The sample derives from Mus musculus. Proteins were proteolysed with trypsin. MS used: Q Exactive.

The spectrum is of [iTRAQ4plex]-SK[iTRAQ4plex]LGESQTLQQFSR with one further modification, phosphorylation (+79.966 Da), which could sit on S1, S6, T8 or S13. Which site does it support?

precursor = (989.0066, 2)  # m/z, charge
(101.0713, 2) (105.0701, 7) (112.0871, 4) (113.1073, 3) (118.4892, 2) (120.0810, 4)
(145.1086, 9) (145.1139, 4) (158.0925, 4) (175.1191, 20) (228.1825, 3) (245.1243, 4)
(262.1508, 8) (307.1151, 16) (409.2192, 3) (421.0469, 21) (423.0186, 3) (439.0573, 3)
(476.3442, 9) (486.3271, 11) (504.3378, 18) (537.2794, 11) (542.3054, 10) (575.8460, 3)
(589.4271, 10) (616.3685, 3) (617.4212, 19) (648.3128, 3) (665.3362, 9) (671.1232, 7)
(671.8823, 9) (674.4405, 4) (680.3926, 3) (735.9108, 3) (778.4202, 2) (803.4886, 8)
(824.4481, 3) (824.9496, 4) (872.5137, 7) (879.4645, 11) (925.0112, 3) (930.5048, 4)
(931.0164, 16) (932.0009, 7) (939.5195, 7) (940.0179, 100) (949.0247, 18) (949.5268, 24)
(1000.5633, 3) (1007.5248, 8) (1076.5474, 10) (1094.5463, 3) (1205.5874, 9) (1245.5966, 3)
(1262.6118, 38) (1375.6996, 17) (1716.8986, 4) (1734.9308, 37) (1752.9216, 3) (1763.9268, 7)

Modification at S6 explains y7 at 879.4645 and y8 at 1007.5248; modification at T8 does not. For b2 at 504.3378, b3 at 617.4212 and b5 at 803.4886, S6 gives a match and placement on S1 gives none. It is S6, and not S13, that fits y4 at 537.2794, y5 at 665.3362 and y7 at 879.4645. Assigned site S6: [iTRAQ4plex]-SK[iTRAQ4plex]LGES[Phospho]QTLQQFSR.

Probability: 99%
Marked peaks: immonium Q (101.0713), immonium R-17 (112.0871), immonium F (120.0810), whole tag (145.1086), y1-17 (158.0925), y1 (175.1191), y2-17 (245.1243), y2 (262.1508), y3 (409.2192), a2 (476.3442), b2-18 (486.3271), b2 (504.3378), y4 (537.2794), a3 (589.4271), b3 (617.4212), y5-17 (648.3128), y5 (665.3362), b10-98^2+ (671.8823), b4 (674.4405), b11-98^2+ (735.9108), y6 (778.4202), b5 (803.4886), y13-98^2+ (824.4481), y13-98^2+ isotope (824.9496), b6-98 (872.5137), y7 (879.4645), parent-98^2+ (940.0179), b7-98 (1000.5633), y8 (1007.5248), y9-98 (1076.5474), y10-98 (1205.5874), y11-98 (1262.6118), y12-98 (1375.6996)